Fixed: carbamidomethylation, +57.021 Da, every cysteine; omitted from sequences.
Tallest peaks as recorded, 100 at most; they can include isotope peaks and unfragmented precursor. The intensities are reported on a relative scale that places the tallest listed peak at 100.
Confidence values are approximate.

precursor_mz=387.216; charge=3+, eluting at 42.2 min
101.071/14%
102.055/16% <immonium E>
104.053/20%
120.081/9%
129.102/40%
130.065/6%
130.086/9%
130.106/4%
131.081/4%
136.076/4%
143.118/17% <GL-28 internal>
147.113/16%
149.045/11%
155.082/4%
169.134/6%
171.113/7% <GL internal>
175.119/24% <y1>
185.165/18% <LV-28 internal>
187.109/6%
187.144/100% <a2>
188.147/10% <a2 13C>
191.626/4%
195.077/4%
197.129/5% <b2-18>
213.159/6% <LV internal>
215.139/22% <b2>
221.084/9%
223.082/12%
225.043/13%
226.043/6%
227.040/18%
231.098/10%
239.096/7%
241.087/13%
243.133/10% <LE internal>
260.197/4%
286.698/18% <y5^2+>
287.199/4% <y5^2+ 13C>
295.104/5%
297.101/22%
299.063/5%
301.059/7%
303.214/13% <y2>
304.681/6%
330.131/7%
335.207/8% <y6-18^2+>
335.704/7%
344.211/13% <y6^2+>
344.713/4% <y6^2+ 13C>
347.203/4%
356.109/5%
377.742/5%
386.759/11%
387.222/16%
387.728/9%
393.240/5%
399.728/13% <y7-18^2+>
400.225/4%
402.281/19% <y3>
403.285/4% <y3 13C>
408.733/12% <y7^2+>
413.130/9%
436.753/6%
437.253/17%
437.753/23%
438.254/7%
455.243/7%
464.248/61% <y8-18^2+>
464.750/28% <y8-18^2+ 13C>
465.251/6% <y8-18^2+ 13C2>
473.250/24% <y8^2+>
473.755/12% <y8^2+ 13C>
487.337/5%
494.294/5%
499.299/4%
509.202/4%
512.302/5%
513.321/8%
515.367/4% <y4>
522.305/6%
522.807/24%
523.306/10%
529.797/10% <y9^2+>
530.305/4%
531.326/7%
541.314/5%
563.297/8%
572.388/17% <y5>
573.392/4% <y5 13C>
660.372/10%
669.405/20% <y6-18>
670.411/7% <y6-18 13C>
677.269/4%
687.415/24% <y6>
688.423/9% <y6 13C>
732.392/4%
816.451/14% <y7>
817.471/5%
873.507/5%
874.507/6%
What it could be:
- TLEEDGLVKR (prob. 99%)
Matched intensity: 51%; Bond coverage: 9 of 9; Precursor neutral mass: 1158.626 Da

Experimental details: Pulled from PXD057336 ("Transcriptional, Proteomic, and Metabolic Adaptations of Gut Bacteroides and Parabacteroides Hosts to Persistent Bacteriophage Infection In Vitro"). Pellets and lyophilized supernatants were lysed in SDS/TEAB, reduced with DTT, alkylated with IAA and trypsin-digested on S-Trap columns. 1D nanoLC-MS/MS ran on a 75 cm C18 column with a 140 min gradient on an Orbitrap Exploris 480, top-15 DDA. Proteins were cut into peptides with trypsin. Peptides were fragmented with HCD and the spectra were recorded on Orbitrap Exploris 480.